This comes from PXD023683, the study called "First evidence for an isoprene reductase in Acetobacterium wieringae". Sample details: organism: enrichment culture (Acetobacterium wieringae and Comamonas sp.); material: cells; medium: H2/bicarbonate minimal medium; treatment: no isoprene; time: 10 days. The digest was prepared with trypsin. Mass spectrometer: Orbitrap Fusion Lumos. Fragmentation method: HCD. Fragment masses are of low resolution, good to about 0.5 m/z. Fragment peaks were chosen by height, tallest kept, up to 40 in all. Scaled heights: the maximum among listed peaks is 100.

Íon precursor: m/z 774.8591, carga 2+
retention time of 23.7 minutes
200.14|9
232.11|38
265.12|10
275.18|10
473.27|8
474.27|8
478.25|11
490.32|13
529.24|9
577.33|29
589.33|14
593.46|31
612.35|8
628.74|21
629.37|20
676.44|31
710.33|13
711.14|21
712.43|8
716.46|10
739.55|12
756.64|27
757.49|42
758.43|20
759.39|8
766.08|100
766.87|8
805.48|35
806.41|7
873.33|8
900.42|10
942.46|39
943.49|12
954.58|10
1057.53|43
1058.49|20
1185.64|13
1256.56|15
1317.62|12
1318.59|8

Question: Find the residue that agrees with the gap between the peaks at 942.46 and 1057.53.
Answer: The gap comes to 115.07. The residue that fits is aspartate (D), residue mass 115.03.

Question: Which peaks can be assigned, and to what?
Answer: {"y2 +GR": 232.11, "y4 +MD": 478.25, "y5 +V": 577.33, "y6 +V": 676.44, "y7 +E": 805.48, "y8 +H": 942.46, "y9 +D": 1057.53, "y9++": 529.24, "y10 +K": 1185.64, "y10++": 593.46, "y11 +A": 1256.56, "y11++": 628.74, "y12++ +Y": 710.33, "b7": 873.33, "b11": 1317.62, "b2-H2O": 275.18, "b5-H2O": 589.33, "a2": 265.12, "prec-H2O++": 766.08, "y7 iso1": 806.41, "y8 iso1": 943.49, "y9 iso1": 1058.49, "b11 iso1": 1318.59}

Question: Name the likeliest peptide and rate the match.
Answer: EYAKDHEVVMDGR, 0.99

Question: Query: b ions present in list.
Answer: b7 and b11.

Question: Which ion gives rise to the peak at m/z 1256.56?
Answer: The ion y11 accounts for m/z 1256.56: the last 11 residues (AKDHEVVMDGR), charge 1+.

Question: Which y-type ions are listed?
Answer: y2, y4, y5, y6, y7, y8, y9, y10, y11 and y12.

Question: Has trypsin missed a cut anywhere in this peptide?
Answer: Count: 1. Location: after K4.